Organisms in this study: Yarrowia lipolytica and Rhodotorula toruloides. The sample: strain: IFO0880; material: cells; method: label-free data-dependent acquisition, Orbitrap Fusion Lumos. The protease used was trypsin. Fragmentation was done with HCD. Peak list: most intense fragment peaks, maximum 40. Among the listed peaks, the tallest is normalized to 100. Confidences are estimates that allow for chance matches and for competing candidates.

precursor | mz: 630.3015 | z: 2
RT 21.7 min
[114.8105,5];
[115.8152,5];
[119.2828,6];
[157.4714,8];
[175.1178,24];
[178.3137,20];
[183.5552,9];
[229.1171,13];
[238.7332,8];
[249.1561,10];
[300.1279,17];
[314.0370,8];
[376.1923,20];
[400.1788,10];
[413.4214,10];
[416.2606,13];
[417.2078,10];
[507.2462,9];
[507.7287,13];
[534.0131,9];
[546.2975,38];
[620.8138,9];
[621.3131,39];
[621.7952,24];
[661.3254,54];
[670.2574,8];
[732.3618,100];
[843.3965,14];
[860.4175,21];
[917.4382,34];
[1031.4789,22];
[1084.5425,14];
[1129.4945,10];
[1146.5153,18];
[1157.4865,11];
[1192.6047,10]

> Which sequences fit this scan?
LDNGQADGLNSR
Certainty: 99%

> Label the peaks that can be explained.
y_1 = 175.1178; b_2 = 229.1171; NGQ internal = 300.1279; y_3 = 376.1923; b_4 = 400.1788; y_10-NH3(2+) = 507.7287; y_5 = 546.2975; y_6 = 661.3254; y_7 = 732.3618; y_8-NH3 = 843.3965; y_8 = 860.4175; y_9 = 917.4382; y_10 = 1031.4789; y_11 = 1146.5153

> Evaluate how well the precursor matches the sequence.
The theoretical value, m/z 630.3024, yields a relative error of -1.4 ppm.

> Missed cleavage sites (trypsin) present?
No, none.